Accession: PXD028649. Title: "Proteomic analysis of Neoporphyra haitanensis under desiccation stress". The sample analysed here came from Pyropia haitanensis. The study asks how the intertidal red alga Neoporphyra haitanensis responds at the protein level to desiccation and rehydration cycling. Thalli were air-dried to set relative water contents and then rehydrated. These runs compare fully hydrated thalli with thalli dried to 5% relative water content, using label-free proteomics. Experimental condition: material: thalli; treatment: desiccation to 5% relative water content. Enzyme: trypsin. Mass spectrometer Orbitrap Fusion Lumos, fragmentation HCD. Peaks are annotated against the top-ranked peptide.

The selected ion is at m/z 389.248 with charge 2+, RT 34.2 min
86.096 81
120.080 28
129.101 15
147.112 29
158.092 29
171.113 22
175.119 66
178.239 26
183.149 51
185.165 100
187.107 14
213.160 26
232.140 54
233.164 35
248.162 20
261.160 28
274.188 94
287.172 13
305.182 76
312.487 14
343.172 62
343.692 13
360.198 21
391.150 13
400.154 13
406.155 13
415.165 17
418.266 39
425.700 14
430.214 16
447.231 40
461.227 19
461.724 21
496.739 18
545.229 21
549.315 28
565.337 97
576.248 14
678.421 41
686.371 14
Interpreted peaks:
- y(1), 147.11
- y(2), 248.16
- y(3), 305.18
- y(4), 418.27
- y(5), 565.34
- y(6), 678.42
- b(2), 213.16
- y(1)-H2O, 129.10
- y(3)-H2O, 287.17
- a(2), 185.17
- internal LG, 171.11
- internal LF-CO, 233.16
- internal LF, 261.16
- immonium L/I, 86.10
- immonium F, 120.08
Hits:
1) VLFLGTK - 0.99
Mods: none
Elemental formula: C38H64N8O9
Backbone bonds with an ion: 6 of 6
Residues whose order the peaks leave open: none